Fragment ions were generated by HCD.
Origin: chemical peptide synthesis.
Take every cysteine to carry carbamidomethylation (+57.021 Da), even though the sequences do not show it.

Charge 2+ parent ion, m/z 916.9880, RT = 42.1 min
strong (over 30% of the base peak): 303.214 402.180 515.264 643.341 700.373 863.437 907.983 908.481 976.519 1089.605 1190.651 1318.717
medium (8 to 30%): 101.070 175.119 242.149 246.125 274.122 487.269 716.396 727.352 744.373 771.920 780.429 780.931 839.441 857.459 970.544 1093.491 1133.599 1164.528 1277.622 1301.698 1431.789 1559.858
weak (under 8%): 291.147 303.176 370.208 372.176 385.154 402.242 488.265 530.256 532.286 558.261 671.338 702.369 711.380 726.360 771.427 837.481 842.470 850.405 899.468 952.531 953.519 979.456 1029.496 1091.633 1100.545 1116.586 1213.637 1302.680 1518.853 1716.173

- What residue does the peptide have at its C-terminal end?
  R, that is, arginine.

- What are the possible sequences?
  CLQIQTLLYGPQDKR
Estimated probability: 0.99
Not ruled out: none

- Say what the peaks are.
  imm(Q): 101.07
y1: 175.12
internal-LQ: 242.15
a2: 246.13
b2: 274.12
y2: 303.21
internal-QIQ: 370.21
b3-NH3: 385.15
b3: 402.18
a4: 487.27
b4: 515.26
y6: 700.37
y12++: 716.40
b6-H2O: 726.36
b6: 744.37
y13-H2O++: 771.43
y13-NH3++: 771.92
y13++: 780.43
y13++ isotope: 780.93
b7-H2O: 839.44
b7: 857.46
y7: 863.44
precursor-H2O++: 907.98
precursor-NH3++: 908.48
b8-H2O: 952.53
b8-NH3: 953.52
b8: 970.54
y8: 976.52
y9: 1089.61
b9: 1133.60
y10: 1190.65
y11: 1318.72
y12: 1431.79
y13: 1559.86

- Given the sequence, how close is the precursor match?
  From the calculated m/z, 916.9880, an error of 0.0 ppm follows.